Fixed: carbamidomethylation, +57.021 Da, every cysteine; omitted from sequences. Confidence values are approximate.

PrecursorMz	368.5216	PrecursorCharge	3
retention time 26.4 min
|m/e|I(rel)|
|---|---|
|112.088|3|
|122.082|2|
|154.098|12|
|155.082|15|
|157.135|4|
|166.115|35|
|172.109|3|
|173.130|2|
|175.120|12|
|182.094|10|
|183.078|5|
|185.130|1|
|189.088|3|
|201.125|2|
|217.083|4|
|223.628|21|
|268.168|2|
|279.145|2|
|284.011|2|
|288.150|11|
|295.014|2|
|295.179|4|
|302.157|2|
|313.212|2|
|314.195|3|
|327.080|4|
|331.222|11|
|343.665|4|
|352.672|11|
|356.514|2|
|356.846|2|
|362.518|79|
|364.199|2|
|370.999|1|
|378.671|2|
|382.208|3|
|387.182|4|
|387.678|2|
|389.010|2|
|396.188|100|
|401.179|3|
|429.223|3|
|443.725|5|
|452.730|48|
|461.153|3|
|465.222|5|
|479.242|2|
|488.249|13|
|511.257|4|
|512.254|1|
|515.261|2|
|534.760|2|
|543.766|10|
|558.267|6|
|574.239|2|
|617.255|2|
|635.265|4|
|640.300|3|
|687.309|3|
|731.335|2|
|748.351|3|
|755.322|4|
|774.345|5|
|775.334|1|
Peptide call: QALSEEDRR (very strong, 99%)
Modifications: none
Chemical formula: C43H74N16O18
Calculated monoisotopic mass: 1102.5367 Da
Precursor mass error: +5.7 ppm
Source protein: Rho GTPase-activating protein 26 (ARHGAP26, Q9UNA1)
Protein positions: 350-358
Protein's organism: Homo sapiens
Precursor neutral mass: 1102.543 Da
Order taken from the database: none
Peak labels:
396.19	y6^2
362.52	precursor-H2O^3
452.73	y7^2
166.12	y2^2
223.63	y3^2
488.25	y8^2
175.12	y1
352.67	y5^2
331.22	y2
288.15	y4^2
182.09	b2-H2O
558.27	y4-NH3
774.35	y6-NH3
465.22	b8^2
443.73	y7-H2O^2
183.08	b2-NH3
387.18	y6-H2O^2
217.08	internal SE
157.14	internal AL-CO
295.18	b3-H2O
755.32	b7-H2O
511.26	b5-H2O
343.67	y5-H2O^2
429.22	y3-NH3
461.15	internal SEED
112.09	immonium R-NH3
687.31	y5-NH3
189.09	internal SE-CO
314.20	y2-NH3
640.30	b6-H2O
172.11	a2
382.21	b4-H2O
401.18	internal EDR
173.13	internal LS-CO
279.15	y4-H2O^2
387.68	y6-NH3^2
302.16	y7^3
313.21	y2-H2O
479.24	y8-H2O^2
201.13	internal LS
185.13	internal AL

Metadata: The sample analysed here came from Homo sapiens. The fragments were produced by HCD.